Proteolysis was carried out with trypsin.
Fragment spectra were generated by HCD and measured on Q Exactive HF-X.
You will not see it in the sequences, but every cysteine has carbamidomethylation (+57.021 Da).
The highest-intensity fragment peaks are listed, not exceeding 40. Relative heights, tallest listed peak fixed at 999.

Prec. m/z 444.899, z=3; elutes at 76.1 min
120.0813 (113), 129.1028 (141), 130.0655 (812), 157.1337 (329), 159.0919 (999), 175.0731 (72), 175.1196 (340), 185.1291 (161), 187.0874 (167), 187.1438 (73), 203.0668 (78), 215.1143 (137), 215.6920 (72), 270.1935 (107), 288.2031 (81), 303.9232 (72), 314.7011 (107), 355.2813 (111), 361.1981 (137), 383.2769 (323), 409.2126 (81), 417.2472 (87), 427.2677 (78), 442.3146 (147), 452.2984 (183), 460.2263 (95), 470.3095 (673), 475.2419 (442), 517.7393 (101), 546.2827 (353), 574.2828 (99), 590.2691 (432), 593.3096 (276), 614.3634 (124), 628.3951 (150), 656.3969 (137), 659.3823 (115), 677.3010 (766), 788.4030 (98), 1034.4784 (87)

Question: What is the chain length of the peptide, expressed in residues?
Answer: Residues: 10.

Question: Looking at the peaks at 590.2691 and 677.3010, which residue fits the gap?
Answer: A difference of 87.0319 is observed; it matches serine (S), residue mass 87.0320.

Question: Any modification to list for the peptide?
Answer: No, none to report.

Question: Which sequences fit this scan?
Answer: RLLSWSDNWR
How sure: very strong

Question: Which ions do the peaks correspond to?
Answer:
immonium W	159.0919
SD-CO internal	175.0731
y1	175.1196
SD internal	203.0668
b2	270.1935
a3	355.2813
y2	361.1981
b3	383.2769
a4	442.3146
b4-H2O	452.2984
b4	470.3095
y3	475.2419
y4	590.2691
y5	677.3010

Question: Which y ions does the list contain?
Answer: y1, y2, y3, y4 and y5.

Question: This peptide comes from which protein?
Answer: 5'(3')-deoxyribonucleotidase, cytosolic type (Nt5c, Q9JM14), residues 181 to 190.